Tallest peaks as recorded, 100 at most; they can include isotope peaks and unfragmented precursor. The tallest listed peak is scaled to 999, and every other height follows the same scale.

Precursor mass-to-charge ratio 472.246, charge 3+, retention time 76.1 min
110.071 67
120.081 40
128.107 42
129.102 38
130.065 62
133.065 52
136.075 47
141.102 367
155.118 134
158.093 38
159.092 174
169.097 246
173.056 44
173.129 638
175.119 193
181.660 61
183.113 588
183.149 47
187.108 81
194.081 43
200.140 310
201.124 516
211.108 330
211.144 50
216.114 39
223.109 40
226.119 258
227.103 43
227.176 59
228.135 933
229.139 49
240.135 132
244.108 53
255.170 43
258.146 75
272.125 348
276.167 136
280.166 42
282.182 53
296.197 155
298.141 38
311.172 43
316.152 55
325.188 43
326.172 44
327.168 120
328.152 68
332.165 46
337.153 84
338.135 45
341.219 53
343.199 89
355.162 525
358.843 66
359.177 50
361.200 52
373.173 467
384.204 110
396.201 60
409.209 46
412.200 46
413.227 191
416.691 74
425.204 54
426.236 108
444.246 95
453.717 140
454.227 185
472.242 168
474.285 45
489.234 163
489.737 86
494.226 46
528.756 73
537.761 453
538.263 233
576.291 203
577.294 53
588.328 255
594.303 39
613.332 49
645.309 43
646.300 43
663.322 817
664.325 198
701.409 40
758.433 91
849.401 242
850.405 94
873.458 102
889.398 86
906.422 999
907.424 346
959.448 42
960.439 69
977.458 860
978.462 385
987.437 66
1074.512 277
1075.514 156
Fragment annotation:
175.119 → y1
276.167 → y2
413.227 → y3
576.291 → y4
663.322 → y5
332.165 → y5++
849.401 → y6
425.204 → y6++
906.422 → y7
453.717 → y7++
977.458 → y8
489.234 → y8++
1074.512 → y9
537.761 → y9++
358.843 → y9+++
594.303 → y10++
228.135 → b2
341.219 → b3
158.093 → y1-NH3
396.201 → y3-NH3
645.309 → y5-H2O
646.300 → y5-NH3
416.691 → y6-NH3++
889.398 → y7-NH3
959.448 → y8-H2O
960.439 → y8-NH3
528.756 → y9-H2O++
211.108 → b2-NH3
200.140 → a2
141.102 → internal PA-CO
169.097 → internal PA
183.149 → internal LP-CO
211.144 → internal LP
216.114 → internal GW-CO
226.119 → internal PAG
244.108 → internal GW
282.182 → internal LPA
325.188 → internal NLP
412.200 → internal PAGW
110.071 → H immonium
136.075 → Y immonium
159.092 → W immonium
229.139 → b2 isotope
359.177 → y9+++ isotope
489.737 → y8++ isotope
538.263 → y9++ isotope
577.294 → y4 isotope
664.325 → y5 isotope
850.405 → y6 isotope
907.424 → y7 isotope
978.462 → y8 isotope
1075.514 → y9 isotope
Interpretation: LNLPAGWSYHTR, 99%
Modified residues: none | Calculated mass: 1413.7153 Da | Intensity explained: 62% | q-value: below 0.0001 | Protein match: Conserved protein (Rv2114, O33249) | Location: 165-176 | Species: Mycobacterium tuberculosis | Measured neutral mass: 1413.716 Da

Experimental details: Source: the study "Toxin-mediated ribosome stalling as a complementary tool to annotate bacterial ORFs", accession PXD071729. The sample was obtained from Mycobacterium tuberculosis H37Rv. For digestion, trypsin was used. The peptides were measured on Orbitrap Eclipse.